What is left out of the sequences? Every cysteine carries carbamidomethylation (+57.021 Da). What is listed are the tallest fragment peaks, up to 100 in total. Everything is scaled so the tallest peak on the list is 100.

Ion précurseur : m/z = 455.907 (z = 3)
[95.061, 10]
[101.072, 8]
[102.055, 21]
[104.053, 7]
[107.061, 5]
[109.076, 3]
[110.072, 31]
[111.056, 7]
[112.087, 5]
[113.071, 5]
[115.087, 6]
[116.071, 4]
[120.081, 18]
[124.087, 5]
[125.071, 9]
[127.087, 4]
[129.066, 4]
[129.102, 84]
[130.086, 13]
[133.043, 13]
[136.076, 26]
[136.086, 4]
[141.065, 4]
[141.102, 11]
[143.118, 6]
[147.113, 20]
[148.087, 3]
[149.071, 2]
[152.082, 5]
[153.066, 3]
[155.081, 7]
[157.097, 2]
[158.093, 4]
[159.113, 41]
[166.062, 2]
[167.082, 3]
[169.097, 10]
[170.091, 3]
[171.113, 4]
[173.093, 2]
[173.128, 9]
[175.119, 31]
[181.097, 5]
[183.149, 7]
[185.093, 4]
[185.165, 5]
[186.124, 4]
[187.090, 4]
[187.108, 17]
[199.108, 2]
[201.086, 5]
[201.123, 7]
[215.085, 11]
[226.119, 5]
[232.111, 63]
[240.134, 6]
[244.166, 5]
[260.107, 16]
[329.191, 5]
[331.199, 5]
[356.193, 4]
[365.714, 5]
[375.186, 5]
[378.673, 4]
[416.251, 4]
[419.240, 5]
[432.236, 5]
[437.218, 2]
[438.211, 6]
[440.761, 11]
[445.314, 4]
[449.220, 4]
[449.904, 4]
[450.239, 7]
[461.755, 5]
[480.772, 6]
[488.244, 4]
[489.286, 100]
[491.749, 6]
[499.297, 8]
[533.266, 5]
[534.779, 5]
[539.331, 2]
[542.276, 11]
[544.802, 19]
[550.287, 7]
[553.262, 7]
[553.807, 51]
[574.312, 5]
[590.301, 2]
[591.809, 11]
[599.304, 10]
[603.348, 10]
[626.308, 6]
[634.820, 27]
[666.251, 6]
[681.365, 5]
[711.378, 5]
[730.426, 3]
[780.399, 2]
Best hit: CVEPGPARPQVR
Confidence: firm
Theoretical neutral mass: 1364.6983 Da | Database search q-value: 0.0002 | Organism: Homo sapiens | Order not fixed by the main ion series: G5-R8, P9-V11
Annotated peaks: {"y1 +R": 175.119, "y4 +PQV": 499.297, "y8 2+": 440.761, "y9 2+ +P": 489.286, "y10 2+ +E": 553.807, "y11 2+ +V": 603.348, "b2 +CV": 260.107, "y1-NH3": 158.093, "y9-NH3 2+": 480.772, "y10-H2O 2+": 544.802, "a1": 133.043, "a2": 232.111, "prec-H2O 3+": 449.904, "internal GPA": 226.119, "immonium Q": 101.072, "immonium E": 102.055, "immonium R-NH3": 112.087, "prec-H2O 3+ M+1": 450.239}

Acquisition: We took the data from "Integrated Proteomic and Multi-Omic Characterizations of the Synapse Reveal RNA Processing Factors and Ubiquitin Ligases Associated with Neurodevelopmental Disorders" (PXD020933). Organisms in this study: Homo sapiens and Mus musculus. Conditions of this sample: strain: hiPSC-derived induced neurons; material: induced neurons; time: 3 weeks; extract: postsynaptic density fraction. enzyme=trypsin. Mass spectrometer: Q Exactive. Fragmentation method: HCD.